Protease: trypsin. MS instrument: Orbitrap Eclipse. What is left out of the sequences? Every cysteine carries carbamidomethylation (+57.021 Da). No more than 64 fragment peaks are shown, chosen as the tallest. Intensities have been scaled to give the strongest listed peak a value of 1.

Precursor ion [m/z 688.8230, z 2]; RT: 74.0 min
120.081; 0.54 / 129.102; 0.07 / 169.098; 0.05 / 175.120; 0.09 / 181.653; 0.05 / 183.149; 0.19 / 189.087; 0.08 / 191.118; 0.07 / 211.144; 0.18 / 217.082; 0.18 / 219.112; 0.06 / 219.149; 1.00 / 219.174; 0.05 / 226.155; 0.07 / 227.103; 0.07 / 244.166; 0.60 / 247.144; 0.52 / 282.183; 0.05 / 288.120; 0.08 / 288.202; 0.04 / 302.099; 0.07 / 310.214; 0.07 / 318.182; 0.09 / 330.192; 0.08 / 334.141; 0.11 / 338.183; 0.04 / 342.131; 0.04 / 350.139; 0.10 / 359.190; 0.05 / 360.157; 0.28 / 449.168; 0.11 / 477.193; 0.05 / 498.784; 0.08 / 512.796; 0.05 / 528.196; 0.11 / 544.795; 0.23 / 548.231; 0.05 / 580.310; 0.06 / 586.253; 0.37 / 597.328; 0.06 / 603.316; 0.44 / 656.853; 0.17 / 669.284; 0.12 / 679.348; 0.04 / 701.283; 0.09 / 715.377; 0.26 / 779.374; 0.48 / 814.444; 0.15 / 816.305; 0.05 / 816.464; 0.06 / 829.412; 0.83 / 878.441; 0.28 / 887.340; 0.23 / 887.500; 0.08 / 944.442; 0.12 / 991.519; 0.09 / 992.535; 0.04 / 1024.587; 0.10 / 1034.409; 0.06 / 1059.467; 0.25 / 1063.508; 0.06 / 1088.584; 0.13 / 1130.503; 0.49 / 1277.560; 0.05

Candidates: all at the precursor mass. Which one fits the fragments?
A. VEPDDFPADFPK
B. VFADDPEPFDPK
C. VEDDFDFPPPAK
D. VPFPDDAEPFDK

The answer is VFADDPEPFDPK, option B.

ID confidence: 99%
Annotated peaks:
244.17 y2 +PK
359.19 y3 +D
603.32 y5 +PF
829.41 y7 +PE
944.44 y8 +D
1059.47 y9 +D
1130.50 y10 +A
1277.56 y11 +F
247.14 b2 +VF
318.18 b3 +A
548.23 b5 +DD
129.10 y1-H2O
226.16 y2-H2O
219.15 a2
191.12 int FA-CO
219.11 int FA
227.10 int PE
302.10 int ADD
334.14 int FAD
342.13 int DPE
360.16 int PFD
449.17 int FADD
586.25 int PEPFD
120.08 immonium F
Another precursor seems to contribute: SEAPLVGTGM[Oxidation]ELR [z=2] - y1 175.12, b2 217.08, b3 288.12, y2 288.20, b6 597.33, y7 779.37, y8 878.44, y10 1088.58